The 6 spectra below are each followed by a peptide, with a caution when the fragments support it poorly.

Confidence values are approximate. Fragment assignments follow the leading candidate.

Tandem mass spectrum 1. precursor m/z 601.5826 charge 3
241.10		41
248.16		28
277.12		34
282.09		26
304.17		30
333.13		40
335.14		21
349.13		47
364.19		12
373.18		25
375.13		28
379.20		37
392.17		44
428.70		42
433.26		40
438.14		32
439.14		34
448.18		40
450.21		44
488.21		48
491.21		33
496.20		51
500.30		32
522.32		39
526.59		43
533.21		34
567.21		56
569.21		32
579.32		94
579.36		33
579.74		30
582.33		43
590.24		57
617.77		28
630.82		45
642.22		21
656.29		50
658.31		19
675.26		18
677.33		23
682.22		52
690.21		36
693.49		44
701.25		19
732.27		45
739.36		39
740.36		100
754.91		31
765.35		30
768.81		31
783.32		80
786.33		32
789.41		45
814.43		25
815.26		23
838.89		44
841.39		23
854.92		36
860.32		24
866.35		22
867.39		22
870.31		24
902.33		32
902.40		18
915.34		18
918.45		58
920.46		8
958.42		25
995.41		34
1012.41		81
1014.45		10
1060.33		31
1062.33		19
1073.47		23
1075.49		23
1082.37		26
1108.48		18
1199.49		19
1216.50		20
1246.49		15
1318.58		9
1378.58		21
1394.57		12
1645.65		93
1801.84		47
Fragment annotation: 248.16 is y2, 579.32 is y5, 739.36 is y6, 617.77 is y10++, 1394.57 is y11, 569.21 is b5, 732.27 is b6, 915.34 is b8-H2O
Proposed peptide: FGGFC(+57.02)YNSMC(+57.02)PPHTK (prob. 0.90)
Matched intensity: 10% | Taxon: Mus musculus

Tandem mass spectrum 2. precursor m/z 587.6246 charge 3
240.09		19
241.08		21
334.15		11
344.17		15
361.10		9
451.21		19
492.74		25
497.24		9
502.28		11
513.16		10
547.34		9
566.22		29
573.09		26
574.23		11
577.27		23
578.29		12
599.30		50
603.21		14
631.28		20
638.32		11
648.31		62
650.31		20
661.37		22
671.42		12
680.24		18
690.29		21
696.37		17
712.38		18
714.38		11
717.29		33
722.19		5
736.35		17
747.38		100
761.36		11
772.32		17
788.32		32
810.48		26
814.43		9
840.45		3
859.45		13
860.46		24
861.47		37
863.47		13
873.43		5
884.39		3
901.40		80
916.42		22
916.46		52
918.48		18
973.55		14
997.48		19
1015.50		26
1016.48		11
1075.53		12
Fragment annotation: 577.27 is y4, 648.31 is y5, 747.38 is y6, 860.46 is y7, 973.55 is y8, 717.29 is b6, 788.32 is b7, 901.40 is b8, 451.21 is b8++, 344.17 is y2-NH3, 631.28 is y5-NH3, 814.43 is y14-H2O++, 334.15 is b3-H2O
Proposed peptide: DVHDSYALLVAESWR (prob. 0.90)
Matched intensity: 38% | Taxon: Mus musculus

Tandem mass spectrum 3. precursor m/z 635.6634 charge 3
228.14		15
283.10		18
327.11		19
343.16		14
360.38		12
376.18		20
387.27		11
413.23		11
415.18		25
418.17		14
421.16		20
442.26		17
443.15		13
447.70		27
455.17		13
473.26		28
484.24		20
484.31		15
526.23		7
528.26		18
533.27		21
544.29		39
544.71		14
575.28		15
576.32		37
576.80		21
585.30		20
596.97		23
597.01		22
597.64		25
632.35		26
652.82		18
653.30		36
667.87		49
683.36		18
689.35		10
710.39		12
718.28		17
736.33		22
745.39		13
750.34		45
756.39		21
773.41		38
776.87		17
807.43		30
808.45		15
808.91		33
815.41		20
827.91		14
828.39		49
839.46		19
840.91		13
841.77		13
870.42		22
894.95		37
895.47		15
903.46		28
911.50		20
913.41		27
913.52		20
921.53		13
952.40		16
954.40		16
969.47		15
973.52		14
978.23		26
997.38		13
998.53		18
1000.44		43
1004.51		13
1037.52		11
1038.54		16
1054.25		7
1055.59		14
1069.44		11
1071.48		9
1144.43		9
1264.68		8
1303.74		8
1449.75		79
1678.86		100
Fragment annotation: 544.29 is y4, 1037.52 is y8, 632.35 is y10++, 667.87 is y11++, 1449.75 is y12, 903.46 is y15++, 343.16 is b3, 973.52 is y8-CH4SO, 773.41 is y13-NH3++, 894.95 is y15-NH3++
Proposed peptide: VQDLDALIDQIHM(+15.99)HLK (prob. 0.90)
Matched intensity: 19% | Taxon: Mus musculus

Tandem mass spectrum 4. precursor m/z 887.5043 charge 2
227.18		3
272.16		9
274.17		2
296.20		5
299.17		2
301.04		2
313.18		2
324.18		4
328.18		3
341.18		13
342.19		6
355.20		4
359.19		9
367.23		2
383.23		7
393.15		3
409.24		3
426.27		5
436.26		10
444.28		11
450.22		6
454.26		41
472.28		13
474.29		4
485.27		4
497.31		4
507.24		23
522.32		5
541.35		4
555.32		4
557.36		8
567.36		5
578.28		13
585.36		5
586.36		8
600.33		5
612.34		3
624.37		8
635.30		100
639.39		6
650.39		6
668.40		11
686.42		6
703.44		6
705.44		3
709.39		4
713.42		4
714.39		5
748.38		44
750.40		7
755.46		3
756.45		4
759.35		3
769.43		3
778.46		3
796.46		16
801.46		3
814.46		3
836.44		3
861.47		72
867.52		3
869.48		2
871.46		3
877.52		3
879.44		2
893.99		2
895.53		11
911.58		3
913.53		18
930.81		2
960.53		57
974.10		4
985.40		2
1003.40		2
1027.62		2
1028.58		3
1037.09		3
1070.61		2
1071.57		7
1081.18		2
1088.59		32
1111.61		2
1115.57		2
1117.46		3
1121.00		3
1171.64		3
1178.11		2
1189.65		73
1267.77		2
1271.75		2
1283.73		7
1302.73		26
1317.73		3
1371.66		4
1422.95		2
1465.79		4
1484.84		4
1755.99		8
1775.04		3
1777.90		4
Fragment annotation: no assignments
Proposed peptide: unknown

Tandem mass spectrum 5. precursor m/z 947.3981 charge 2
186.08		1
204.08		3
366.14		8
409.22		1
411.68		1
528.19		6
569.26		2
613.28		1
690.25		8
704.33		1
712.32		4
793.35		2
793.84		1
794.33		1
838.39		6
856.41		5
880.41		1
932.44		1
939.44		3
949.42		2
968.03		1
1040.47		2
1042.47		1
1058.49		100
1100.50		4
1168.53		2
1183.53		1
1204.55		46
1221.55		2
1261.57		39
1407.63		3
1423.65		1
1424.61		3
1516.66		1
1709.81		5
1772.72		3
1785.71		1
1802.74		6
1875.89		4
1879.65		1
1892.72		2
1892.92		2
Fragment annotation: no assignments
Proposed peptide: no confident match

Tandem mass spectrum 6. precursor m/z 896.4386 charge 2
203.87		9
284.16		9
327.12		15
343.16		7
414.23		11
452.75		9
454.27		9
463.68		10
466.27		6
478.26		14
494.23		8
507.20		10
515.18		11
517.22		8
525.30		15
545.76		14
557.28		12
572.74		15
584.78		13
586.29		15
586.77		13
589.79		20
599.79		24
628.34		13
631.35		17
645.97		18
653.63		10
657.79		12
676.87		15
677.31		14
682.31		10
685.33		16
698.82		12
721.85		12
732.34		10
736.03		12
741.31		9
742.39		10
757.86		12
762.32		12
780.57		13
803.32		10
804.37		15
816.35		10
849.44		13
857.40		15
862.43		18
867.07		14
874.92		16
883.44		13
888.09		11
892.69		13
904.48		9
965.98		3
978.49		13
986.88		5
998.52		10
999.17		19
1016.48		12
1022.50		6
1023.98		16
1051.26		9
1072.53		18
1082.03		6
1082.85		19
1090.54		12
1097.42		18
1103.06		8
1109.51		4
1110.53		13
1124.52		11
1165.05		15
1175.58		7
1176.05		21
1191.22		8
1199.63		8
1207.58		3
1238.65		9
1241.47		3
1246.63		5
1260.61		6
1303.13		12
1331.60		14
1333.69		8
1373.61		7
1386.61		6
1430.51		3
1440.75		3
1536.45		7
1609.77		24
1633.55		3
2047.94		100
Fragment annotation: no assignments
Proposed peptide: no confident match

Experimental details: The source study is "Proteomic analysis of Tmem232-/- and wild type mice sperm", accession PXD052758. The origin of the sample is Mus musculus. Digestion: trypsin. Instrument used: timsTOF Pro. Fragment peaks have been charge-reduced to 1+ wherever their charge could be determined.